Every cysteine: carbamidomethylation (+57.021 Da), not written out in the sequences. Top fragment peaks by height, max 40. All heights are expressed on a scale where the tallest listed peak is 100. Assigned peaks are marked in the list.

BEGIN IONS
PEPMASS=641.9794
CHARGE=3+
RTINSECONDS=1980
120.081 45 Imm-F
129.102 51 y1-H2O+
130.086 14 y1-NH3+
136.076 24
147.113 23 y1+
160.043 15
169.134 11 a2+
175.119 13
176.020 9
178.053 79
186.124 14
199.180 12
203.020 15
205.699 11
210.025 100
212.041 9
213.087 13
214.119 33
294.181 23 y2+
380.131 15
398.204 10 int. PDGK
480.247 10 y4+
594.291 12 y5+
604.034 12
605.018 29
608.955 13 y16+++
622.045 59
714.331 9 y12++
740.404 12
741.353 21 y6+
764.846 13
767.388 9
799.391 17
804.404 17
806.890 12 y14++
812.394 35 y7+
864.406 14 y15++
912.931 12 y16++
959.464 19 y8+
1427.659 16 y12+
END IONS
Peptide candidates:
1. VPDGKPENQFAFNGEFK - 99%
Chemical formula: C88H126N22O27; Monoisotopic mass: 1922.9163 Da; Mass error: +0.0 ppm; Explained intensity: 40%; Protein match: Inorganic pyrophosphatase 2, mitochondrial (PPA2, Q9H2U2); Protein positions: 243-259; Precursor neutral mass: 1922.916 Da

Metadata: Source organism: Homo sapiens. Sample conditions: material: oocyte (single cell); time: metaphase II; treatment: in vitro maturation. Digested with trypsin. Instrument: Q Exactive HF, HCD.